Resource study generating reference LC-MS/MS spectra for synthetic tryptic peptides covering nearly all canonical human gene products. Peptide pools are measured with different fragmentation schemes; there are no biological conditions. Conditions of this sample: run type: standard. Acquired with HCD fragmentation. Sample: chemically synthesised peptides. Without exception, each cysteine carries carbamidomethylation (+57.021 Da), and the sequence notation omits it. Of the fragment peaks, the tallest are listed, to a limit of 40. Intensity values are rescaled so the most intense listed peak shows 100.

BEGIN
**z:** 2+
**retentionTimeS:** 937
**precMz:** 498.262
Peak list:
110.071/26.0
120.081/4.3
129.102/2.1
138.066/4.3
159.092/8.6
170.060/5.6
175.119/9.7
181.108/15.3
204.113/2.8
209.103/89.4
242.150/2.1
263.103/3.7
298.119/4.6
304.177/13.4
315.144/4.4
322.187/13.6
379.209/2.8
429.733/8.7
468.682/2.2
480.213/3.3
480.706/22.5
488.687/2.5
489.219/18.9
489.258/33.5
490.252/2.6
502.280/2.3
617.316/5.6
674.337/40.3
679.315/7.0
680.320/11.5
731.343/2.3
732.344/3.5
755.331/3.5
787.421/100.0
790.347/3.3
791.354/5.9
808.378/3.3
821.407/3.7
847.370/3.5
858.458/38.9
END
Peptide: HALGGFTHR (prob. 99%)
PTMs: none; Calculated mass: 994.5097 Da; Explained intensity: 75%; Measured neutral mass: 994.509 Da; Order taken from the database: G5-H8
Fragment annotation:
175.119  y1
617.316  y5
674.337  y6
787.421  y7
858.458  y8
429.733  y8 2+
209.103  b2
322.187  b3
379.209  b4
821.407  b8
304.177  b3-H2O
181.108  a2
489.258  prec-H2O 2+
242.150  ALG internal
110.071  imm. H
120.081  imm. F